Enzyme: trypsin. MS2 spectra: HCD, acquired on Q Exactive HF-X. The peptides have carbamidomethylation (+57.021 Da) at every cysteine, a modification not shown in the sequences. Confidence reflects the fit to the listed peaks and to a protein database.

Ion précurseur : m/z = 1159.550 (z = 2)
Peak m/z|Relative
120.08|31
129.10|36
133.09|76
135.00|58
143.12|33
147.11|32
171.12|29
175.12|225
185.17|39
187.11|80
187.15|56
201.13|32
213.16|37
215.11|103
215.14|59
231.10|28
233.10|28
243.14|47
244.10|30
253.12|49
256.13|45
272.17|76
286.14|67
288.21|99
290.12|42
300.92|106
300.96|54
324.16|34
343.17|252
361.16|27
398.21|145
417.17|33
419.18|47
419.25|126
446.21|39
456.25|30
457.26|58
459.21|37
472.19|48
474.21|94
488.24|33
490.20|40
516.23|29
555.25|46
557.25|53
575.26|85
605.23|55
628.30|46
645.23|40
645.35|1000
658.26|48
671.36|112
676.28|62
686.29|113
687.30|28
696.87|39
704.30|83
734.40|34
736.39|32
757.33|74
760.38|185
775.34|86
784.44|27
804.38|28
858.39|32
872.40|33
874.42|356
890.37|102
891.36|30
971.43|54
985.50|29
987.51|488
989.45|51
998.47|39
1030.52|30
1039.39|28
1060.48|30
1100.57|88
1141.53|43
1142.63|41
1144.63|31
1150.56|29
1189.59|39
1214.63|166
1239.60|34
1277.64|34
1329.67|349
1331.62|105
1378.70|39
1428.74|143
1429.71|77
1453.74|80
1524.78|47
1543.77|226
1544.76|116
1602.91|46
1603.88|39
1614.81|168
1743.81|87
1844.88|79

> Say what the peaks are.
y1 +R = 175.12, y2 +I = 288.21, y3 +M = 419.25, y5 +PE = 645.35, y6 +D = 760.38, y7 +N = 874.42, y8 +L = 987.51, y9 +I = 1100.57, y10 +N = 1214.63, y11 +D = 1329.67, y12 +V = 1428.74, y13 +D = 1543.77, y14 +A = 1614.81, y15 +E = 1743.81, y16 +T = 1844.88, b2 +DV = 215.11, b3 +A = 286.14, b4 +G = 343.17, b5 +M = 474.21, b6 +T = 575.26, b7 +E = 704.30, b8 +A = 775.34, b9 +D = 890.37, b10 +V = 989.45, b13 +DNI = 1331.62, b6-H2O = 557.25, b7-H2O = 686.29, b8-H2O = 757.33, b10-H2O = 971.43, a2 = 187.11, a5 = 446.21, parent-H2O++ = 1150.56, VA-CO internal = 143.12, VA internal = 171.12, TE internal = 231.10, MT internal = 233.10, GMT internal = 290.12, AGMT internal = 361.16, TEAD internal = 417.17, DNIL internal = 456.25

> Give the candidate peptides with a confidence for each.
DVAGMTEADVDNILNDPEMIR (almost certain, 99%)

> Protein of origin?
DNA-3-methyladenine glycosylase (BTBSAS_110034, A0A1D2JX38, Brochothrix thermosphacta), residues 60 to 80.

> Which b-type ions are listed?
b2, b3, b4, b5, b6, b7, b8, b9, b10 and b13.

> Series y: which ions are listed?
y1, y2, y3, y5, y6, y7, y8, y9, y10, y11, y12, y13, y14, y15 and y16.